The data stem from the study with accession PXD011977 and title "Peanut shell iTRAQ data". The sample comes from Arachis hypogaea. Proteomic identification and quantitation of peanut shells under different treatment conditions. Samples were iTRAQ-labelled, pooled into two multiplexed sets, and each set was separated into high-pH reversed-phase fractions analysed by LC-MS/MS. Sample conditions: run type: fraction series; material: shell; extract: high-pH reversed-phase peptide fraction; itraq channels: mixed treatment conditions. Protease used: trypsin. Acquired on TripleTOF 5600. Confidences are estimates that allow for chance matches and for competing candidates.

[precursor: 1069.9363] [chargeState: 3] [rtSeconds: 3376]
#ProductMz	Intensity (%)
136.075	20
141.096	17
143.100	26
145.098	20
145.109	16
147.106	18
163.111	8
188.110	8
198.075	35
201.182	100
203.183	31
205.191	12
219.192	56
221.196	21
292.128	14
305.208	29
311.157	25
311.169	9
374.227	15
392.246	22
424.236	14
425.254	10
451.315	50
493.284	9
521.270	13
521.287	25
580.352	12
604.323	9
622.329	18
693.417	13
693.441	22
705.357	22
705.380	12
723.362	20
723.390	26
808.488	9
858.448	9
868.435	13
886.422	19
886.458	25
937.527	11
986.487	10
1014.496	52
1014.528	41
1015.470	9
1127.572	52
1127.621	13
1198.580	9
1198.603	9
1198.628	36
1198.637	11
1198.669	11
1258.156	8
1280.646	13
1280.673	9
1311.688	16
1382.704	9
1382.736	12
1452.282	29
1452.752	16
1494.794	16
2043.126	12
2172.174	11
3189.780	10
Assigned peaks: b7 = 1127.572 | b6 = 1014.496 | y1 = 451.315 | b8 = 1198.628 | whole tag = 305.208 | b4 = 723.390 | b5 = 886.458 | b2 = 521.287 | y3 = 693.441 | b1 = 392.246 | Y immonium = 136.075 | b3 = 622.329 | b9 = 1311.688 | y8 = 1280.646 | b5-H2O = 868.435 | b15-NH3(2+) = 1127.621 | b13 = 2043.126 | b10 = 1382.736 | y2 = 580.352 | b4-H2O = 705.380 | y5 = 937.527 | b14 = 2172.174 | b3-H2O = 604.323 | y4 = 808.488 | a2 = 493.284 | a5 = 858.448 | b17(2+) = 1258.156
ID: [+304.2054]-SETTYQIALAIK[+304.2054]DEVEDLEK[+304.2054]
Conf.: almost certain
Precursor error: +5.6 ppm
Explained intensity: 43%
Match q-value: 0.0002
Measured neutral mass: 3206.787 Da
Order taken from the database: I11-K12